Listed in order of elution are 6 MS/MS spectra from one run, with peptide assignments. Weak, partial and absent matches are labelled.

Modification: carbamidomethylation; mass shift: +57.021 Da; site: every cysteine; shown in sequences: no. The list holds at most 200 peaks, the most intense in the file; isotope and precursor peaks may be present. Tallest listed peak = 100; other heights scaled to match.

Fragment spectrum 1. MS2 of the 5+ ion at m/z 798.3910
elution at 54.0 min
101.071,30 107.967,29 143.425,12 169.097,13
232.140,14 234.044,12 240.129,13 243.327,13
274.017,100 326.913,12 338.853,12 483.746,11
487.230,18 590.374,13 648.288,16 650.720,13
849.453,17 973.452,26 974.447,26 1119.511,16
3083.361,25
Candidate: APQPVAERPAASSAPAPVVAAPSHDNHEDAAPVETEADGR selected as M+3
Conf.: about even, 55%
Close rivals: none found
Peak annotations: 101.071: imm(Q); 169.097: b2; 232.140: y2; 487.230: y9^2+; 648.288: y6; 849.453: b8; 973.452: y9; 974.447: y9 iso1

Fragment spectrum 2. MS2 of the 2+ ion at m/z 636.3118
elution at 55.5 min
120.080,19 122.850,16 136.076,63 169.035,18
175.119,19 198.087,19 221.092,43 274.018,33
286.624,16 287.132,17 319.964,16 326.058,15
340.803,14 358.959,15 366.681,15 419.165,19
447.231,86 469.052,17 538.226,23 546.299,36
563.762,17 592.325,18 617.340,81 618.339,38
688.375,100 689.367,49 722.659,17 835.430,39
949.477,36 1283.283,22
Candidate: YGTNFAAVGGSAR selected as M+1
Conf.: almost certain, 99%
Close rivals: none found
PTMs: none | Theoretical neutral mass: 1269.6102 Da | Backbone bonds with an ion: 7 of 12 | Order not fixed by the main ion series: Y1-G2, N4-F5, G9-A12
Peak annotations: 120.080: imm(F); 136.076: imm(Y); 175.119: y1; 221.092: b2; 447.231: y5; 546.299: y6; 617.340: y7; 618.339: y7 iso1; 688.375: y8; 949.477: y10

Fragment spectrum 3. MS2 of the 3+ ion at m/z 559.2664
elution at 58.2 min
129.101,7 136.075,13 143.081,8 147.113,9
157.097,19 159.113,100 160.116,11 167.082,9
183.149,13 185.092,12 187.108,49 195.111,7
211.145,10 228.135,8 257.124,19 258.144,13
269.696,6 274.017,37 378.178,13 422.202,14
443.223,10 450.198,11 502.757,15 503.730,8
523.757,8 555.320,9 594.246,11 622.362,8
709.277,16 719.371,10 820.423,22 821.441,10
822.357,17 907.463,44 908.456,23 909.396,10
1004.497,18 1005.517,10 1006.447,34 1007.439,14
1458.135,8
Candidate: SVAANLNPSLDSECAK
Conf.: almost certain, 99%
Close rivals: none found
PTMs: only the fixed ones | Theoretical neutral mass: 1674.7883 Da | Backbone bonds with an ion: 10 of 15 | Order not fixed by the main ion series: S1-V2, A4-N5, L6-N7, S12-E13, C14-A15
Peak annotations: 129.101: y1-18; 143.081: internal-AA; 147.113: y1; 157.097: internal-PS-28; 159.113: a2; 160.116: a2 iso1; 167.082: internal-PS-18; 185.092: internal-PS; 187.108: b2; 228.135: internal-NL; 257.124: internal-AAN; 258.144: b3; 378.178: y3; 443.223: b5; 503.730: y9^2+; 594.246: y5; 709.277: y6; 822.357: y7; 909.396: y8; 1006.447: y9

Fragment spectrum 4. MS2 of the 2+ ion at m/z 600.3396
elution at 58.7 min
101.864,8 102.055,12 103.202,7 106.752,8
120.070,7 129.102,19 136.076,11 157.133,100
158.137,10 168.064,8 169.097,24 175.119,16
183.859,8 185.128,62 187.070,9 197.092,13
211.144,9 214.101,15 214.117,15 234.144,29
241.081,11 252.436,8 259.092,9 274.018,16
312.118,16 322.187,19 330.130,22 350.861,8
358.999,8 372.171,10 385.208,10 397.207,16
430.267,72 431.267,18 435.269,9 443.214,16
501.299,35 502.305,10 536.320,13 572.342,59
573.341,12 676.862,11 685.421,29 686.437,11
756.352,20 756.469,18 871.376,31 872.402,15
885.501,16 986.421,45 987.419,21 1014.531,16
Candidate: ALEEAIAAPVSK selected as M+1
Conf.: almost certain, 99%
Close rivals: none found
PTMs: none | Theoretical neutral mass: 1197.6605 Da | Backbone bonds with an ion: 8 of 11 | Order not fixed by the main ion series: A1-L2, P9-V10, S11-K12
Peak annotations: 102.055: imm(E); 129.102: y1-18; 157.133: a2; 158.137: a2 iso1; 169.097: internal-AP; 185.128: b2; 234.144: y2; 241.081: internal-EE-18; 259.092: internal-EE; 312.118: internal-EEA-18; 330.130: internal-EEA; 385.208: internal-EAIA; 430.267: y4; 431.267: y4 iso1; 443.214: b4; 501.299: y5; 502.305: y5 iso1; 572.342: y6; 573.341: y6 iso1; 685.421: y7; 756.469: y8; 885.501: y9; 1014.531: y10

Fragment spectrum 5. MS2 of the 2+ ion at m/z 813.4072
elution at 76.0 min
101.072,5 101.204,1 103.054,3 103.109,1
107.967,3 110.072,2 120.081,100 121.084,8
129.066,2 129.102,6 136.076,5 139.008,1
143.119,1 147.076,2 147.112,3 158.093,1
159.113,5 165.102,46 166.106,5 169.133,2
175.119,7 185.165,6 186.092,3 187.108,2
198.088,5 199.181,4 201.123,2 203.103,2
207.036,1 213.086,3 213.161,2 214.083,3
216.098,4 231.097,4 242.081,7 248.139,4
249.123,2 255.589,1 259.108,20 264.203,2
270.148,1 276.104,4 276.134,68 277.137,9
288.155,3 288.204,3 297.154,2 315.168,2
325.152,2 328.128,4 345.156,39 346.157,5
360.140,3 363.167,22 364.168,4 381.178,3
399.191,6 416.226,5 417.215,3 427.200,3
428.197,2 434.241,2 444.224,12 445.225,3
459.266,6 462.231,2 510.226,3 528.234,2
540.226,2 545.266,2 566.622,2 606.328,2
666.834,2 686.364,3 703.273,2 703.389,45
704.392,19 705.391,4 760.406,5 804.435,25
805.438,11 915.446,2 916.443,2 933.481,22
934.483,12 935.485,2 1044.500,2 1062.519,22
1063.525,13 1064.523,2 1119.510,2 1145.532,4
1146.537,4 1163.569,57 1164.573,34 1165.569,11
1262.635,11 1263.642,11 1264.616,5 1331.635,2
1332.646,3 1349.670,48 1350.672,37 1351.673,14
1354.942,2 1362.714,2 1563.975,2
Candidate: FQSVTEETPFGNLR selected as M+1
Conf.: almost certain, 99%
Close rivals: none found
PTMs: none | Theoretical neutral mass: 1623.7893 Da | Backbone bonds with an ion: 11 of 13 | Order not fixed by the main ion series: F1-Q2, G11-N12
Peak annotations: 101.072: imm(Q); 120.081: imm(F); 121.084: imm(F) iso1; 158.093: y1-17; 159.113: internal-SV-28; 175.119: y1; 187.108: internal-SV; 198.088: internal-QS-18; 201.123: internal-VT; 203.103: internal-TE-28; 213.086: internal-TE-18; 216.098: internal-QS; 231.097: internal-TE; 248.139: a2; 259.108: b2-17; 276.134: b2; 277.137: b2 iso1; 288.155: internal-SVT; 288.204: y2; 297.154: internal-QSV-18; 315.168: internal-QSV; 345.156: b3-18; 346.157: b3-18 iso1; 360.140: internal-TEE; 363.167: b3; 364.168: b3 iso1; 434.241: a4; 444.224: b4-18; 445.225: b4-18 iso1; 459.266: y4; 462.231: b4; 545.266: b5-18; 606.328: y5; 666.834: y12-17^2+; 686.364: y6-17; 703.389: y6; 704.392: y6 iso1; 705.391: y6 iso2; 804.435: y7; 805.438: y7 iso1; 933.481: y8; 934.483: y8 iso1; 935.485: y8 iso2; 1044.500: y9-18; 1062.519: y9; 1063.525: y9 iso1; 1064.523: y9 iso2; 1163.569: y10; 1164.573: y10 iso1; 1165.569: y10 iso2; 1262.635: y11; 1263.642: y11 iso1; 1332.646: y12-17; 1349.670: y12; 1350.672: y12 iso1; 1351.673: y12 iso2

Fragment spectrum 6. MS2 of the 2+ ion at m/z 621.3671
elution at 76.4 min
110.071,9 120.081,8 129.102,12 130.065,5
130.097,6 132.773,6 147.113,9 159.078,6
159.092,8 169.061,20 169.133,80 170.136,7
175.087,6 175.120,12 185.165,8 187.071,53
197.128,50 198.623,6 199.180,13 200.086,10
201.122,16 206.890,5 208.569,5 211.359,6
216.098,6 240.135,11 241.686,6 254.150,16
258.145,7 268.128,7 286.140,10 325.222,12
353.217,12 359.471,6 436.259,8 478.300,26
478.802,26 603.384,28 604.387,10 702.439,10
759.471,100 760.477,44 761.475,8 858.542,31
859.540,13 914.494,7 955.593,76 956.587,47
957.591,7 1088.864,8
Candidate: EGVPVGVTLTLR selected as M+1
Conf.: almost certain, 99%
Close rivals: none found
PTMs: none | Theoretical neutral mass: 1239.7187 Da | Backbone bonds with an ion: 6 of 11 | Order not fixed by the main ion series: E1-G2, G6-V7, T8-L11
Peak annotations: 159.078: a2; 169.061: b2-18; 169.133: internal-VP-28; 170.136: internal-VP-28 iso1; 175.120: y1; 187.071: b2; 197.128: internal-VP; 201.122: internal-VT; 254.150: internal-GVP; 258.145: a3; 268.128: b3-18; 286.140: b3; 353.217: internal-GVPV; 478.300: y9^2+; 478.802: y9^2+ iso1; 603.384: y5; 604.387: y5 iso1; 759.471: y7; 760.477: y7 iso1; 761.475: y7 iso2; 858.542: y8; 859.540: y8 iso1; 955.593: y9

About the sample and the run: The study's record names Physcomitrium patens and Arabidopsis thaliana. Protease: trypsin. Spectra from Q Exactive.